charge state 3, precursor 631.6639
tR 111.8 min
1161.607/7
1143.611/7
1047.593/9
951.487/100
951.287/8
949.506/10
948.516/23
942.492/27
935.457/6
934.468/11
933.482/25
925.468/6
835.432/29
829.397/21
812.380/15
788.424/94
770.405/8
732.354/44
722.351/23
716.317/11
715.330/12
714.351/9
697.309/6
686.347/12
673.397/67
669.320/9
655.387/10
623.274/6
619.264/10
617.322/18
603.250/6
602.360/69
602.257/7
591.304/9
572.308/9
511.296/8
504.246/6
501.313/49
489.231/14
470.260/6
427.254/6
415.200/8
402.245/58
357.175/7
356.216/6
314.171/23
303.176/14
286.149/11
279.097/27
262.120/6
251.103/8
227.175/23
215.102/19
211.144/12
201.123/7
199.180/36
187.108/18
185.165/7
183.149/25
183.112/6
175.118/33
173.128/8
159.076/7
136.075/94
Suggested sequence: ILENFDPIYDATVVQR (confidence 99%)
PTMs: none; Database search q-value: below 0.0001; From protein: Glutamyl-tRNA(Gln) amidotransferase subunit A (gatA, A0ABM5LTF3); Position in protein: 95-110; Organism: Bacillus atrophaeus
What each peak is:
1161.607/7 "n/a"
1143.611/7 "y10-H2O"
1047.593/9 "n/a"
951.487/100 "y8"
951.287/8 "n/a"
949.506/10 "n/a"
948.516/23 "n/a"
942.492/27 "b8"
935.457/6 "n/a"
934.468/11 "y8-NH3"
933.482/25 "y8-H2O"
925.468/6 "b8-NH3"
835.432/29 "n/a"
829.397/21 "n/a"
812.380/15 "b7-NH3"
788.424/94 "y7"
770.405/8 "n/a"
732.354/44 "b6"
722.351/23 "n/a"
716.317/11 "n/a"
715.330/12 "b6-NH3"
714.351/9 "b6-H2O"
697.309/6 "n/a"
686.347/12 "n/a"
673.397/67 "y6"
669.320/9 "n/a"
655.387/10 "y6-H2O"
623.274/6 "n/a"
619.264/10 "n/a"
617.322/18 "b5"
603.250/6 "n/a"
602.360/69 "y5"
602.257/7 "n/a"
591.304/9 "n/a"
572.308/9 "y10-H2O++"
511.296/8 "n/a"
504.246/6 "int LENF"
501.313/49 "y4"
489.231/14 "int DPIY"
470.260/6 "b4"
427.254/6 "n/a"
415.200/8 "n/a"
402.245/58 "y3"
357.175/7 "int LEN"
356.216/6 "b3"
314.171/23 "n/a"
303.176/14 "y2"
286.149/11 "y2-NH3"
279.097/27 "int YD"
262.120/6 "int NF"
251.103/8 "int YD-CO"
227.175/23 "b2"
215.102/19 "n/a"
211.144/12 "int PI"
201.123/7 "int TV"
199.180/36 "a2"
187.108/18 "n/a"
185.165/7 "n/a"
183.149/25 "int PI-CO"
183.112/6 "int TV-H2O"
175.118/33 "y1"
173.128/8 "int TV-CO"
159.076/7 "n/a"
136.075/94 "Y immonium"
Likely also present: DVVILMDSITR, 2+, precursor 631.35. Ions: b2 215.102, b3 314.171, b4 427.254, y5 591.304, y6 722.351, y7 835.432, y8 948.516

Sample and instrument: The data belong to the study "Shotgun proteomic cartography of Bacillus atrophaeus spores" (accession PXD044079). Taxon: Bacillus atrophaeus ATCC 9372. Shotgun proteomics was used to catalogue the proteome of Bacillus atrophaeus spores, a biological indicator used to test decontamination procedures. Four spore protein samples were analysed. The sample: strain: ATCC 9372; material: spores; extract: SDS-PAGE single band, trypsin digest. Protein digestion was performed with trypsin. Which instrument? Q Exactive HF.